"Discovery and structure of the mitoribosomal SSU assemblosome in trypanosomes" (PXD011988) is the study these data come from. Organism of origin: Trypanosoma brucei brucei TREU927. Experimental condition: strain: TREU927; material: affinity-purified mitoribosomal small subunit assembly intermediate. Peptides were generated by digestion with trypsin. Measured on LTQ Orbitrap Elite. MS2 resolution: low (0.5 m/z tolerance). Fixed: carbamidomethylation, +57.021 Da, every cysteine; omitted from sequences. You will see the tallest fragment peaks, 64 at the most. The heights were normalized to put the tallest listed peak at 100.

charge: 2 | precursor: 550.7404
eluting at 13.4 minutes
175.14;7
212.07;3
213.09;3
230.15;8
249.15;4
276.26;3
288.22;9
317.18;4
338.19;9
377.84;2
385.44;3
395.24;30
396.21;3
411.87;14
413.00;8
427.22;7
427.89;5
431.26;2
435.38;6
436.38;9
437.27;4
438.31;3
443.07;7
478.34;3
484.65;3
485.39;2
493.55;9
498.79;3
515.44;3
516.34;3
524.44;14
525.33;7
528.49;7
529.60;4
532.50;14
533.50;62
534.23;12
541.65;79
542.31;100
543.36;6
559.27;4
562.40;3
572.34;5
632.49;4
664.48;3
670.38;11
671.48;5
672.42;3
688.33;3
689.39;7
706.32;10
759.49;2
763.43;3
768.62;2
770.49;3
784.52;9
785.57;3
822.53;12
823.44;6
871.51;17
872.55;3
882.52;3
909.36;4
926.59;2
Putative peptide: DNSNQFGYR
Est. probability: 99%
Other contenders: none
Modified residues: none; Theoretical neutral mass: 1099.4683 Da; Explained intensity: 56%; Source protein: RNA-editing substrate-binding complex 6 protein domain-containing protein (Tb06.4M18.600, Q584T3); Protein positions: 216-224; Species: Trypanosoma brucei; Measured neutral mass: 1099.466 Da; Order taken from the database: none
Explained peaks: y1 (175.14), b2-H2O (212.07), b2-NH3 (213.09), b2 (230.15), b3 (317.18), y2 (338.19), y3 (395.24), y3 M+1 (396.21), b4 (431.26), y7²⁺ (436.38), y8²⁺ (493.55), precursor-H2O²⁺ (541.65), y4 (542.31), y4 M+1 (543.36), b5 (559.27), y5 (670.38), y5 M+1 (671.48), b6-H2O (688.33), b6 (706.32), b7 (763.43), y6 (784.52), y6 M+1 (785.57), y7 (871.51), y7 M+1 (872.55), b8-NH3 (909.36)